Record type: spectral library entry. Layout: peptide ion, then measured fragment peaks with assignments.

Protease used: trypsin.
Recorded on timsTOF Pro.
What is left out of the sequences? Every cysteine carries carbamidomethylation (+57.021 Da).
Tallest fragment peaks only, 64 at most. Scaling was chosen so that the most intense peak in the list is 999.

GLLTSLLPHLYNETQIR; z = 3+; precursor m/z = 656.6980
(235.124) 237; (249.679) 365; (302.170) 465 (int. LTS); (316.149) 233; (322.193) 465; (348.198) 149;
(357.245) 430; (357.254) 193; (386.244) 217; (390.201) 225; (399.238) 199 (y3-17); (417.259) 540;
(419.214) 213; (473.244) 199; (501.350) 271; (517.305) 268 (y4); (519.763) 260; (537.246) 230;
(542.899) 259; (543.772) 202; (562.310) 298; (575.298) 213; (585.380) 150; (588.326) 255;
(599.994) 344; (604.358) 252; (627.805) 245; (633.355) 179; (633.974) 239; (635.830) 999 (y10^2);
(646.864) 202; (650.698) 465 (precursor-18^3); (681.344) 233; (692.375) 261 (y11^2); (692.868) 167; (708.861) 198;
(734.314) 249; (748.915) 166 (y12^2); (750.423) 211; (755.359) 245; (760.407) 163 (y6); (768.802) 301;
(770.361) 157; (788.927) 193; (794.918) 249; (799.082) 260; (842.958) 564 (y14^2); (843.427) 224;
(843.460) 885 (y14^2 13C); (847.938) 230; (849.464) 195; (850.413) 149; (881.991) 182; (893.918) 149;
(924.456) 356; (950.467) 157; (952.950) 261; (1036.542) 220 (y8); (1060.148) 161; (1210.641) 201;
(1270.671) 157 (y10); (1583.831) 848 (y13); (1797.977) 630 (y15); (1970.965) 689
P(correct): 99%

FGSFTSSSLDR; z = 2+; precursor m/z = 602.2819
(205.103) 63; (231.120) 47; (247.125) 58; (256.134) 61; (257.160) 49; (258.111) 49;
(273.124) 80 (y2-17); (274.118) 149 (b3-18); (276.124) 60; (288.137) 53; (288.202) 62; (290.159) 57;
(292.128) 122 (b3); (324.166) 49; (373.166) 76; (386.130) 65; (393.190) 60; (403.225) 57 (y3);
(411.206) 85; (421.190) 65 (b4-18); (432.222) 55; (439.199) 48 (b4); (444.202) 56; (458.152) 89;
(472.222) 47; (482.183) 47; (491.741) 67; (496.265) 56; (502.327) 61; (505.224) 51;
(507.231) 48; (508.227) 54; (509.233) 55; (514.262) 91; (562.321) 89; (563.314) 92;
(566.270) 47; (577.291) 425 (y5); (593.798) 54; (594.790) 54; (604.289) 66; (617.355) 162;
(630.271) 60; (637.301) 87; (638.006) 49; (664.322) 999 (y6); (665.350) 71; (673.356) 133;
(690.373) 222; (704.362) 53; (729.340) 71; (743.347) 61; (748.351) 53 (y7-17); (765.375) 672 (y7);
(766.395) 55; (789.447) 57; (794.372) 54; (816.393) 49; (876.480) 136; (912.444) 161 (y8);
(913.449) 200; (999.474) 92 (y9); (1056.505) 158 (y10); (1058.503) 62
P(correct): 99%

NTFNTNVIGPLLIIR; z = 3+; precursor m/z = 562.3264
(235.112) 39; (250.141) 43; (268.167) 189; (278.122) 47; (301.111) 46; (313.113) 41;
(324.638) 50; (330.139) 65 (int. NTN); (337.580) 41; (346.654) 62; (363.164) 48 (b3); (381.252) 115;
(382.782) 53; (401.286) 152 (y3); (419.188) 60; (429.204) 50 (int. NTNV); (446.214) 47; (460.251) 44;
(461.202) 54; (462.758) 49; (466.725) 41; (468.761) 62; (470.158) 43; (470.202) 54;
(477.211) 45 (b4); (478.192) 39; (478.227) 69; (495.343) 113; (514.376) 266 (y4); (515.411) 54;
(516.206) 42; (517.785) 70; (533.245) 68; (551.326) 73; (556.340) 54; (560.358) 45;
(567.215) 42; (576.276) 80; (578.250) 200 (b5); (580.425) 60; (622.220) 63; (627.448) 140 (y5);
(657.254) 90; (675.269) 45 (b6-17); (685.270) 39; (692.285) 85 (b6); (700.369) 56; (724.511) 295 (y6);
(729.372) 49; (730.537) 58; (738.182) 52; (756.334) 71; (774.349) 92 (b7-17); (781.531) 999 (y7);
(781.573) 44; (782.560) 52; (791.357) 84 (b7); (791.383) 45; (792.374) 88; (798.405) 42;
(894.609) 181 (y8); (927.495) 44; (993.674) 56 (y9); (1045.558) 56
P(correct): 99%